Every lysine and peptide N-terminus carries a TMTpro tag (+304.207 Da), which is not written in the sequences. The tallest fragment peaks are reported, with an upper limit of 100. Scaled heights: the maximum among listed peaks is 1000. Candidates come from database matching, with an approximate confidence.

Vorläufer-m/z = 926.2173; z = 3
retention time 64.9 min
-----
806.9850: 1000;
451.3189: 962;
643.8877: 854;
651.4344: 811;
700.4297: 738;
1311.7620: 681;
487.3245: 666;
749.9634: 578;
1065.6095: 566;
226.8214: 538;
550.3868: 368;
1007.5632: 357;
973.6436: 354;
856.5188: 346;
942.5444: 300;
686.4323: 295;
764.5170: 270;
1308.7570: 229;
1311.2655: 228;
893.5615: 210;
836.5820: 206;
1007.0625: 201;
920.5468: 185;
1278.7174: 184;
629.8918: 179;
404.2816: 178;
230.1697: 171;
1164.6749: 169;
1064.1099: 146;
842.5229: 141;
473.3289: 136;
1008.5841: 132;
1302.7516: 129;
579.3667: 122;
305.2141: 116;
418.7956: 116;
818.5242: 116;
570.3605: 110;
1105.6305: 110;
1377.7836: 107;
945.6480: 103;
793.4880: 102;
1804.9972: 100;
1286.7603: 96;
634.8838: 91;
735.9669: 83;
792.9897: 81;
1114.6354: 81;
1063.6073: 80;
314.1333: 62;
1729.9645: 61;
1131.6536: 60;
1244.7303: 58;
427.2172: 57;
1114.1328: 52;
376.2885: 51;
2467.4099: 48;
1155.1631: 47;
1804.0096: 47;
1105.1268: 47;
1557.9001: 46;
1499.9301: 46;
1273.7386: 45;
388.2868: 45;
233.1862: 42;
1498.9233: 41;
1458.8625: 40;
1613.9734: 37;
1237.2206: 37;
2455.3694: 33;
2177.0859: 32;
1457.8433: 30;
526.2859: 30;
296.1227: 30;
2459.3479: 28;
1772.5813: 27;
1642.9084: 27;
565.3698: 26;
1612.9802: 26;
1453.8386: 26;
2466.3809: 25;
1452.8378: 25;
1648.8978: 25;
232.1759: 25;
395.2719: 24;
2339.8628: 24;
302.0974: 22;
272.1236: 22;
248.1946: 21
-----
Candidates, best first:
1. VKHPSEIVNVGDEITVK - 0.99
Theoretical neutral mass: 2775.6316 Da | Bond coverage: 15 of 16 | Precursor neutral mass: 2775.630 Da
Peak assignments: {"451.3189": "y1", "550.3868": "y2", "651.4344": "y3", "764.5170": "y4", "893.5615": "y5", "1008.5841": "y6", "1065.6095": "y7", "1164.6749": "y8", "1278.7174": "y9", "1377.7836": "y10", "1804.0096": "y14", "404.2816": "b1", "836.5820": "b2", "418.7956": "b2^2", "973.6436": "b3", "487.3245": "b3^2", "579.3667": "b5^2", "1286.7603": "b6", "643.8877": "b6^2", "700.4297": "b7^2", "1498.9233": "b8", "749.9634": "b8^2", "806.9850": "b9^2", "856.5188": "b10^2", "942.5444": "b12^2", "1007.0625": "b13^2", "1063.6073": "b14^2", "1114.1328": "b15^2", "570.3605": "b5-18^2", "634.8838": "b6-18^2", "1105.1268": "b15-18^2", "376.2885": "a1", "945.6480": "a3", "920.5468": "precursor-17^3", "272.1236": "int. VGD", "296.1227": "int. PSE-18", "302.0974": "int. GDE", "314.1333": "int. PSE", "427.2172": "int. PSEI", "526.2859": "int. PSEIV", "305.2141": "tag ion", "1007.5632": "b13^2 13C", "1064.1099": "b14^2 13C", "1105.6305": "b15-18^2 13C", "1114.6354": "b15^2 13C", "1499.9301": "b8 13C"}

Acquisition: Cleavage enzyme: trypsin. These spectra were measured on Orbitrap Fusion Lumos.